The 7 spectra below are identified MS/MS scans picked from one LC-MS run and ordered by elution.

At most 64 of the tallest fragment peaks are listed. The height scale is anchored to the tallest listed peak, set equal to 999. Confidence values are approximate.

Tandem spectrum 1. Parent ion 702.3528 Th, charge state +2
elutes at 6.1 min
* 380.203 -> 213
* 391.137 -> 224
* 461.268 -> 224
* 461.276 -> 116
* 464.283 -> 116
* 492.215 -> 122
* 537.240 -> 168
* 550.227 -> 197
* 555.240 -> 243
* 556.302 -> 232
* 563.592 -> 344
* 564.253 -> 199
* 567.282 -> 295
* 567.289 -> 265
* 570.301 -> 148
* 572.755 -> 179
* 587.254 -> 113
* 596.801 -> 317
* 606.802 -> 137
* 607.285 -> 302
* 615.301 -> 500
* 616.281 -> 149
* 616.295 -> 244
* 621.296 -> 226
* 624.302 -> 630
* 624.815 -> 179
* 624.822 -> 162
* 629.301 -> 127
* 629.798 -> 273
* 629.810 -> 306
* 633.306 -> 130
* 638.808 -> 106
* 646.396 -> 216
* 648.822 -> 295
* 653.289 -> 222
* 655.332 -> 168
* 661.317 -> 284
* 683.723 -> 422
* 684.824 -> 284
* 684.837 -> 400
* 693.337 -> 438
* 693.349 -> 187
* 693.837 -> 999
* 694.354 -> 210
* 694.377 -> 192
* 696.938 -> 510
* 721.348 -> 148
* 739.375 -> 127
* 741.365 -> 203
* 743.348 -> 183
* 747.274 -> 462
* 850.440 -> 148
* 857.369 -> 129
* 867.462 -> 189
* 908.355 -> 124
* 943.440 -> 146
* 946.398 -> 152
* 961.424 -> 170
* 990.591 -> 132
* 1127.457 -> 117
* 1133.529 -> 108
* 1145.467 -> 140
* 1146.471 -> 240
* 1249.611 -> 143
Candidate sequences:
#1 GVNHEKYDNSLK - 99%
Modifications: none
What each peak is: 461.276 y(4); 739.375 y(6); 867.462 y(7); 567.282 y(9)²⁺; 624.302 y(10)²⁺; 537.240 b(5); 943.440 b(8); 572.755 b(10)²⁺; 629.301 b(11)²⁺; 721.348 y(6)-H2O; 850.440 y(7)-NH3; 615.301 y(10)-H2O²⁺; 1127.457 b(10)-NH3; 564.253 b(10)-NH3²⁺; 693.349 p-H2O²⁺; 693.837 p-NH3²⁺

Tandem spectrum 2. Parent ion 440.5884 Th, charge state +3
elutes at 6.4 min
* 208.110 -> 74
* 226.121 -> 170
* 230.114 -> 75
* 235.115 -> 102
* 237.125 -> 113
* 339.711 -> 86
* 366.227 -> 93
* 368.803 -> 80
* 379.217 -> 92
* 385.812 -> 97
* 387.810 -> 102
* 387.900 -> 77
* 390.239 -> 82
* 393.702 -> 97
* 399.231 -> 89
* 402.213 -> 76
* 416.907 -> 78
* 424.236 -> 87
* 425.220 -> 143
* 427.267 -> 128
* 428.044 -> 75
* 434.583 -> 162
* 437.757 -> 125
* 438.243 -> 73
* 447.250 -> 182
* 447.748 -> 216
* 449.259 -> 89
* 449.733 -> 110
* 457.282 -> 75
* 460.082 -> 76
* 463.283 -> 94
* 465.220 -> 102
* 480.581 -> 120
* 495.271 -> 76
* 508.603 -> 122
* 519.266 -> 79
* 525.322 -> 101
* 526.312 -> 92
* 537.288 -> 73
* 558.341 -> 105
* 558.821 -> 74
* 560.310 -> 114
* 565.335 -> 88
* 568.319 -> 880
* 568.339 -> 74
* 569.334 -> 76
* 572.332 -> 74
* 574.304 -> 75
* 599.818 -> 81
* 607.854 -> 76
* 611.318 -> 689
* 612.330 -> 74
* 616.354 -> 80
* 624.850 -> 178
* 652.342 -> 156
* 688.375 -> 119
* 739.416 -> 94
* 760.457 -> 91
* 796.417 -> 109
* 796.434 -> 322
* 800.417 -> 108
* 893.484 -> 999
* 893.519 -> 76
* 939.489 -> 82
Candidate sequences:
#1 ALKNPGKYRSVS - 99%
Modifications: none
What each peak is: 611.318 y(5); 739.416 y(6); 796.434 y(7); 893.484 y(8); 447.250 y(8)²⁺; 568.319 y(10)²⁺; 624.850 y(11)²⁺; 416.907 y(11)³⁺; 427.267 b(4); 607.854 b(11)²⁺; 438.243 y(8)-H2O²⁺; 495.271 y(9)-H2O²⁺; 616.354 y(11)-NH3²⁺; 434.583 p-H2O³⁺

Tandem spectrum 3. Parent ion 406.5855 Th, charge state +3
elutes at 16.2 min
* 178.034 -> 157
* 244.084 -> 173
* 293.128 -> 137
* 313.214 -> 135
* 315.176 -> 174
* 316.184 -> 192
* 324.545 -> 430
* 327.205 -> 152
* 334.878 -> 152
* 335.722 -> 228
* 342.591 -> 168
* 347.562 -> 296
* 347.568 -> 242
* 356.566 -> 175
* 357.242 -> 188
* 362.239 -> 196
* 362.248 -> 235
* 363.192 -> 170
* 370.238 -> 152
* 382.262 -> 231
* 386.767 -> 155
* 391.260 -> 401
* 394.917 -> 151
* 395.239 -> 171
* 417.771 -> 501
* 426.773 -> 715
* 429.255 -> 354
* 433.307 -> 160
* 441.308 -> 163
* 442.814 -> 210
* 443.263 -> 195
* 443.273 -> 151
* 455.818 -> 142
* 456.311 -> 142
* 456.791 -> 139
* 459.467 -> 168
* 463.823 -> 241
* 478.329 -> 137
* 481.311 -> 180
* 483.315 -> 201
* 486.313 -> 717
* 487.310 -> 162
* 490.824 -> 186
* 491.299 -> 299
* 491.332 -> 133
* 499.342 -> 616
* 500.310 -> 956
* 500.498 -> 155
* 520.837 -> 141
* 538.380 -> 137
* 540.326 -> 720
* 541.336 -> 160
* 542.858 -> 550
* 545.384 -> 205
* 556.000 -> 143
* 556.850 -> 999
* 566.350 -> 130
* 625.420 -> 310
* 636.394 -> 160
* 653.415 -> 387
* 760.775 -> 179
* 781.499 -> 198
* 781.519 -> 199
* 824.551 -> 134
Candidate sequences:
#1 SARPKIKAFLS - 99%
Modifications: none
What each peak is: 315.176 b(3); 540.326 b(5); 653.415 b(6); 327.205 b(6)²⁺; 781.499 b(7); 391.260 b(7)²⁺; 426.773 b(8)²⁺; 500.310 b(9)²⁺; 556.850 b(10)²⁺; 443.273 y(8)-H2O²⁺; 636.394 b(6)-NH3; 417.771 b(8)-H2O²⁺; 491.299 b(9)-H2O²⁺

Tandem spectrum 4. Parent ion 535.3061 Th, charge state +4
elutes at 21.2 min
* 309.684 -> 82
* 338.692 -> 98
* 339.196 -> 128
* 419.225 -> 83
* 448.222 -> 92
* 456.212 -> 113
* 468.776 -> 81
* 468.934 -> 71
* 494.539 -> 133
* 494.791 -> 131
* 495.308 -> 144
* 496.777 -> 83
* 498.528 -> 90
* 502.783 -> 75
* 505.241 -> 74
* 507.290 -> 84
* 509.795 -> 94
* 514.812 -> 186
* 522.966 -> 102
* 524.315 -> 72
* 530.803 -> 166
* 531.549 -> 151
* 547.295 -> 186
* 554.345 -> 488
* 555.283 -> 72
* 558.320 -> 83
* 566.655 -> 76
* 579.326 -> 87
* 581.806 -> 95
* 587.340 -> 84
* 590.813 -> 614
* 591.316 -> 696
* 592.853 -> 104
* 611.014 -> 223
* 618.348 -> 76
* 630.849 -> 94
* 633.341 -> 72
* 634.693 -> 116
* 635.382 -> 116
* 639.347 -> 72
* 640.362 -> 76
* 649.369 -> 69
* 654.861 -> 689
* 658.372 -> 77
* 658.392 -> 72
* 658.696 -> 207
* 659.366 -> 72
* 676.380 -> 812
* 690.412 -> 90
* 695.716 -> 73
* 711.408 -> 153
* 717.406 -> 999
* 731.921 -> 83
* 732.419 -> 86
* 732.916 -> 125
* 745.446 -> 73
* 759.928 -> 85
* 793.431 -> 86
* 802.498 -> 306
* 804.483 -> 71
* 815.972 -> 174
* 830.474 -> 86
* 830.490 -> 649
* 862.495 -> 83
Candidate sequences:
#1 NVRALYIKSTMGKPQRLY - 99%
Modifications: none
What each peak is: 579.326 y(4); 676.380 y(5); 338.692 y(5)²⁺; 804.483 y(6); 496.777 y(8)²⁺; 547.295 y(9)²⁺; 590.813 y(10)²⁺; 654.861 y(11)²⁺; 711.408 y(12)²⁺; 566.655 y(14)³⁺; 554.345 b(5); 717.406 b(6); 830.490 b(7); 639.347 b(11)²⁺; 731.921 b(13)²⁺; 581.806 y(10)-H2O²⁺; 630.849 b(11)-NH3²⁺; 802.498 a(7); 530.803 p-H2O⁴⁺; 448.222 internal KSTM; 495.308 internal PQRL; 591.316 y(10)²⁺+i; 732.419 b(13)²⁺+i; 732.916 b(13)²⁺+2i

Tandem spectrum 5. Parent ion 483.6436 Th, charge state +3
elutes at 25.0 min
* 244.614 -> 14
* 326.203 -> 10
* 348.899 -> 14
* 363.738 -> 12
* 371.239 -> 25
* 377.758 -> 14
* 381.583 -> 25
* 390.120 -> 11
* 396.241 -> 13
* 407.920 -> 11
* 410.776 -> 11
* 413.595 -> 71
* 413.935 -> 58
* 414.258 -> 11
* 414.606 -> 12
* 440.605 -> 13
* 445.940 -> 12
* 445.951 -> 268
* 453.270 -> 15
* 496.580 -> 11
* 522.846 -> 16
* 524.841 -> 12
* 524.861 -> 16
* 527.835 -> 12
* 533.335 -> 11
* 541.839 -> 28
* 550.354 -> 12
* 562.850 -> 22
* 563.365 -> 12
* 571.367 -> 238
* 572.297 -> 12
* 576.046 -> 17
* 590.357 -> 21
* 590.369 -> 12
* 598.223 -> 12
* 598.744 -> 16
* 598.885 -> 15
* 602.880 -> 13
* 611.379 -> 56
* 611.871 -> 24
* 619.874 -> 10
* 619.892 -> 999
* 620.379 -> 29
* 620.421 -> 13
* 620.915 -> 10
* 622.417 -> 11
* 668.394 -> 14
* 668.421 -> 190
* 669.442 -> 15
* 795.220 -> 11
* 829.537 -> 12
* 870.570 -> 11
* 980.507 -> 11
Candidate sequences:
#1 LPPPYKLRLVPR - 90%
Modifications: none
What each peak is: 371.239 y(3); 522.846 y(8)²⁺; 571.367 y(9)²⁺; 619.892 y(10)²⁺; 413.595 y(10)³⁺; 668.421 y(11)²⁺; 445.951 y(11)³⁺; 562.850 y(9)-NH3²⁺; 611.379 y(10)-NH3²⁺; 396.241 b(7)-H2O²⁺

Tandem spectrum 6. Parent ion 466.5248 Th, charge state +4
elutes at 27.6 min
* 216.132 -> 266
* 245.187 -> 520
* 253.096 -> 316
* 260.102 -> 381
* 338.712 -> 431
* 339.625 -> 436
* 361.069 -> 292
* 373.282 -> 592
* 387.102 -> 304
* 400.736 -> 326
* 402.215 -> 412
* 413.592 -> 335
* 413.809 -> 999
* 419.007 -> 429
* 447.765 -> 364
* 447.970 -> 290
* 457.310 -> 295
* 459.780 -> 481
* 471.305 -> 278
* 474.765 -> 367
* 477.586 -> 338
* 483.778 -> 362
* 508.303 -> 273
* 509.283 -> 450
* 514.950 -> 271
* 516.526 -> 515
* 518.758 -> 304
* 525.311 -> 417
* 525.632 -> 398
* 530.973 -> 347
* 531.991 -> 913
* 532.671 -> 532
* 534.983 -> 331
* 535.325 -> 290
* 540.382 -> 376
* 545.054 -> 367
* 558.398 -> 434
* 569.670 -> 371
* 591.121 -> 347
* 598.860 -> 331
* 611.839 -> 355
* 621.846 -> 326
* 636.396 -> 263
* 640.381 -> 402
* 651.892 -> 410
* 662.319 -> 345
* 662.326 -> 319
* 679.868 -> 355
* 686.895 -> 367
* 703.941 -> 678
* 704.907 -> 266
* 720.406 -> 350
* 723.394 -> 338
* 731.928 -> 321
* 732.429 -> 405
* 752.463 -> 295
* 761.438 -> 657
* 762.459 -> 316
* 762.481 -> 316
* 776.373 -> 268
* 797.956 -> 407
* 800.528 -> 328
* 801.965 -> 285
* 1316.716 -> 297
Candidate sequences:
#1 GVNADVEKHLELGKKLL - 99%
Modifications: none
What each peak is: 245.187 y(2); 373.282 y(3); 558.398 y(5); 800.528 y(7); 457.310 y(8)²⁺; 703.941 y(12)²⁺; 569.670 y(15)³⁺

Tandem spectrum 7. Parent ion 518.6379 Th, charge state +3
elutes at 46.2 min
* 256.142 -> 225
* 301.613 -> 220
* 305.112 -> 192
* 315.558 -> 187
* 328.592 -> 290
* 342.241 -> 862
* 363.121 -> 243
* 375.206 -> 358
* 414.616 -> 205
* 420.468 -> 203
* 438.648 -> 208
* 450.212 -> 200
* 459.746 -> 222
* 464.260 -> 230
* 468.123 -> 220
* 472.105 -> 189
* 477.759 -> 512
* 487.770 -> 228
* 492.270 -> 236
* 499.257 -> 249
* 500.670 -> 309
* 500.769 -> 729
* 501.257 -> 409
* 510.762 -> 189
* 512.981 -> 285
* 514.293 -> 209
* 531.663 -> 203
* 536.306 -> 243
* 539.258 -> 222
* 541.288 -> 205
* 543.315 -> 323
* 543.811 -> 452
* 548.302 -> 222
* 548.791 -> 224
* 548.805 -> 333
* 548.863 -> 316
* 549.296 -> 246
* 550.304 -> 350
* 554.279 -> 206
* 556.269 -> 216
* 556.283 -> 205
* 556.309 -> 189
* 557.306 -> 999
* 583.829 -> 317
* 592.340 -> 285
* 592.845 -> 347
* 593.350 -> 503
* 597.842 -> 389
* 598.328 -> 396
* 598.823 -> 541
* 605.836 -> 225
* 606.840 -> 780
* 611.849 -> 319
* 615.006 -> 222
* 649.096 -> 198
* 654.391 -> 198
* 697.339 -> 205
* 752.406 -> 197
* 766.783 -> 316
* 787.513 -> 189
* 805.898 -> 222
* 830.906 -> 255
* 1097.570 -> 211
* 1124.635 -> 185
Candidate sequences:
#1 HLSSNKFSVLVPLL - 90%
Modifications: none
What each peak is: 342.241 y(3); 539.258 b(5); 500.769 b(9)²⁺; 557.306 b(10)²⁺; 606.840 b(11)²⁺; 548.302 b(10)-H2O²⁺; 548.791 b(10)-NH3²⁺; 597.842 b(11)-H2O²⁺; 598.328 b(11)-NH3²⁺; 549.296 b(10)-NH3²⁺+i

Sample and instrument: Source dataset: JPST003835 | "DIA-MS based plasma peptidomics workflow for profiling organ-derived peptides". The sample was obtained from Mus musculus. Experimental condition: material: liver; extract: endogenous peptide extract. Digestion protocol: none (no protease). MS used: timsTOF HT.